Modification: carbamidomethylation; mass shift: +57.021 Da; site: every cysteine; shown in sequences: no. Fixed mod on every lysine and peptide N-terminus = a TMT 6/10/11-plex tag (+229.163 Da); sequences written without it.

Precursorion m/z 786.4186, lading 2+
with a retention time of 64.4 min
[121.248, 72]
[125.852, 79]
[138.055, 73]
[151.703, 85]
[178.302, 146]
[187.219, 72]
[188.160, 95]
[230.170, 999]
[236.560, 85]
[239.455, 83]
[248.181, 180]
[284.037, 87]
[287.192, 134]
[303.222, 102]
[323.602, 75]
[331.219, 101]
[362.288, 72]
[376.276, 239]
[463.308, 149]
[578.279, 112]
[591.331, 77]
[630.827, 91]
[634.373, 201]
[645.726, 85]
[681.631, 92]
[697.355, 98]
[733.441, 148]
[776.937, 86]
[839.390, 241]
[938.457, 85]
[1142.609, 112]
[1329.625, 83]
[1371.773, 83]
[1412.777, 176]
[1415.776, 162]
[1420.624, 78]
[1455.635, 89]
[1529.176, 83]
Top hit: TSCFNVGNSK, 99%
Mods: only the fixed ones
Mass error: +3.0 ppm
Share of listed intensity explained: 47%
Bonds covered: 6 of 9
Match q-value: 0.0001
Protein match: Endosome/lysosome-associated apoptosis and autophagy regulator family member 2 (Elapor2, Q3UZV7)
Matched peaks:
[121.248, 72] unassigned
[125.852, 79] unassigned
[138.055, 73] unassigned
[151.703, 85] unassigned
[178.302, 146] unassigned
[187.219, 72] unassigned
[188.160, 95] unassigned
[230.170, 999] tag ion
[236.560, 85] unassigned
[239.455, 83] unassigned
[248.181, 180] unassigned
[284.037, 87] unassigned
[287.192, 134] unassigned
[303.222, 102] a1
[323.602, 75] unassigned
[331.219, 101] b1
[362.288, 72] unassigned
[376.276, 239] y1
[463.308, 149] y2
[578.279, 112] b3
[591.331, 77] unassigned
[630.827, 91] unassigned
[634.373, 201] y4
[645.726, 85] unassigned
[681.631, 92] unassigned
[697.355, 98] unassigned
[733.441, 148] y5
[776.937, 86] unassigned
[839.390, 241] b5
[938.457, 85] b6
[1142.609, 112] unassigned
[1329.625, 83] unassigned
[1371.773, 83] unassigned
[1412.777, 176] unassigned
[1415.776, 162] unassigned
[1420.624, 78] unassigned
[1455.635, 89] unassigned
[1529.176, 83] unassigned

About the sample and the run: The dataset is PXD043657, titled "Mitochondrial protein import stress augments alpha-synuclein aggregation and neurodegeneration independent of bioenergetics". The biological material was derived from Mus musculus. Conditions of this sample: material: spinal cord, Triton X-100 insoluble fraction; extract: 0.5% Triton X-100 insoluble fraction. The peptides come from proteins digested with trypsin. Acquisition was done on Orbitrap Fusion Lumos.